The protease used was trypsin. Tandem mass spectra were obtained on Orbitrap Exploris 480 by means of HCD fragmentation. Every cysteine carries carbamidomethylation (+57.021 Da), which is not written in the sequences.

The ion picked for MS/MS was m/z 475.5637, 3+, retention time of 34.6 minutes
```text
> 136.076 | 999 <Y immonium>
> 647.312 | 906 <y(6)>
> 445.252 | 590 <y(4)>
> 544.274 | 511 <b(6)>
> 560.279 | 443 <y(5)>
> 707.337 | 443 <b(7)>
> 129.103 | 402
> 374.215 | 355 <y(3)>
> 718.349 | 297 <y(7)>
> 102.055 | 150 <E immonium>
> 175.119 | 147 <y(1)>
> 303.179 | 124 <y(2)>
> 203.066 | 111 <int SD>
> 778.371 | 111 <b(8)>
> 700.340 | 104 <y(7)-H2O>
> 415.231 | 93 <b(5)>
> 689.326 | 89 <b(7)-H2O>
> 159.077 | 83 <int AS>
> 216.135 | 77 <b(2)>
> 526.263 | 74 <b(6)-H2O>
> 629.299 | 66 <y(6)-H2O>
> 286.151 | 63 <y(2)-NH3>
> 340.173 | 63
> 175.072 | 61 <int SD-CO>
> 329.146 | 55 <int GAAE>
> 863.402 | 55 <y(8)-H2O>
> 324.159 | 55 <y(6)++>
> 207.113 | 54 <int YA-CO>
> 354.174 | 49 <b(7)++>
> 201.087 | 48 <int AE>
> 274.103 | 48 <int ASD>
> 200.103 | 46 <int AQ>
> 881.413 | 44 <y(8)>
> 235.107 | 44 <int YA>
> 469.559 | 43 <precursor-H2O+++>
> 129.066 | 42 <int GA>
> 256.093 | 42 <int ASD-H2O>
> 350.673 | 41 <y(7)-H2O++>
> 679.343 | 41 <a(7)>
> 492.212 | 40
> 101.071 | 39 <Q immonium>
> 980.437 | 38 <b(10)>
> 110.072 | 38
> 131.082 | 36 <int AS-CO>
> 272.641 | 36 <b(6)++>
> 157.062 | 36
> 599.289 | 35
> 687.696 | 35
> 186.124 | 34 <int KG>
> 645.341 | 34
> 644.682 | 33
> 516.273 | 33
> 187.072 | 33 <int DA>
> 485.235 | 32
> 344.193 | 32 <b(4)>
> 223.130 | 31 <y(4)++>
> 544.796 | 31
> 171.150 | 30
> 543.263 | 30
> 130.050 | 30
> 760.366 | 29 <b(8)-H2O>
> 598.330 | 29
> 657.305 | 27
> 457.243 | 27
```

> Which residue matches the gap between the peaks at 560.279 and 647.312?
The distance between the peaks is 87.033, which fits the residue mass of serine (S), 87.032.

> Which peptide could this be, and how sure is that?
1) SKGAAEYASDAAQR: 98%

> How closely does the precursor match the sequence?
The deviation from the calculated m/z of 475.5637 is +0.1 ppm.

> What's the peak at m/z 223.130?
m/z 223.130 is y(4)++: the last 4 residues (AAQR), charge 2+.